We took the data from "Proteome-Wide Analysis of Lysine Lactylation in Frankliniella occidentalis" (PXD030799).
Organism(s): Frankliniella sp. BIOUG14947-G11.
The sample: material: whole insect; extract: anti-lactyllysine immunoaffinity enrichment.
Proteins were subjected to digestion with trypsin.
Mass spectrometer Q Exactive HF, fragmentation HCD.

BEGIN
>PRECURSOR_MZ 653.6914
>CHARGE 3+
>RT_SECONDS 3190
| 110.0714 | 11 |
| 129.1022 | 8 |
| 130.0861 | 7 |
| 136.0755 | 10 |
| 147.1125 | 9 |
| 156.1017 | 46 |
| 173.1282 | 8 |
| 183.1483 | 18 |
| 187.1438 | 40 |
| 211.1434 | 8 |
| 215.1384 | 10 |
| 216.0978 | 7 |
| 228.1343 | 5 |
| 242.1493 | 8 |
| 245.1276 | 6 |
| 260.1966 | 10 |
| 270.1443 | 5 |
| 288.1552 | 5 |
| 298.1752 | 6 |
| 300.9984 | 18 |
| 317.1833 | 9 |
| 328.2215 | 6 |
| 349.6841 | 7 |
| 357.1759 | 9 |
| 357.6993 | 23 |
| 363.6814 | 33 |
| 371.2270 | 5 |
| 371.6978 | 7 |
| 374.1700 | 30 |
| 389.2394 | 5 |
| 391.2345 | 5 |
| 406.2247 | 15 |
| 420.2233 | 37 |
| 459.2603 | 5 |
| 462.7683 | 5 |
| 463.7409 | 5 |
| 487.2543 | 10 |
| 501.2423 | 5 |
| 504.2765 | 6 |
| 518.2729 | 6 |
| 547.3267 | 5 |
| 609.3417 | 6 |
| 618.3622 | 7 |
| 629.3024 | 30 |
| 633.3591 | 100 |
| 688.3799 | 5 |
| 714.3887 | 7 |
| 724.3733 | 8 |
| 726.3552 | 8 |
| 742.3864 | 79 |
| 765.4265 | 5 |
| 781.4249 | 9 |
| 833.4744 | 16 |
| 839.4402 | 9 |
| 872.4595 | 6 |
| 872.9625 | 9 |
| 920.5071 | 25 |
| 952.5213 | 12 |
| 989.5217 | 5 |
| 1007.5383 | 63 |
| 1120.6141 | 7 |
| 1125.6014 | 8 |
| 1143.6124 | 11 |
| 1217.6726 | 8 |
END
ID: LSYHQLPISSK[Lactyl]PFEIK (90%)
Bond coverage: 11 of 15
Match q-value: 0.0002
Precursor neutral mass: 1958.052 Da
Matched peaks: 110.0714 is Imm-H; 129.1022 is y1-18; 130.0861 is y1-17; 136.0755 is Imm-Y; 147.1125 is y1; 173.1282 is a2; 183.1483 is internal LP-28; 211.1434 is internal LP; 242.1493 is internal QL; 245.1276 is internal PF; 260.1966 is y2; 270.1443 is internal SK[Lactyl]-18; 288.1552 is internal SK[Lactyl]; 298.1752 is internal K[Lactyl]P; 317.1833 is y5(2+); 371.2270 is y3-18; 371.6978 is b6(2+); 374.1700 is internal PFE; 389.2394 is y3; 420.2233 is b7(2+); 487.2543 is internal PFEI; 501.2423 is b4; 504.2765 is y8(2+); 609.3417 is y10(2+); 629.3024 is b5; 633.3591 is y5; 714.3887 is a6; 724.3733 is b6-18; 742.3864 is b6; 833.4744 is y6; 839.4402 is b7; 920.5071 is y7; 952.5213 is b8; 989.5217 is y8-18; 1007.5383 is y8; 1120.6141 is y9; 1217.6726 is y10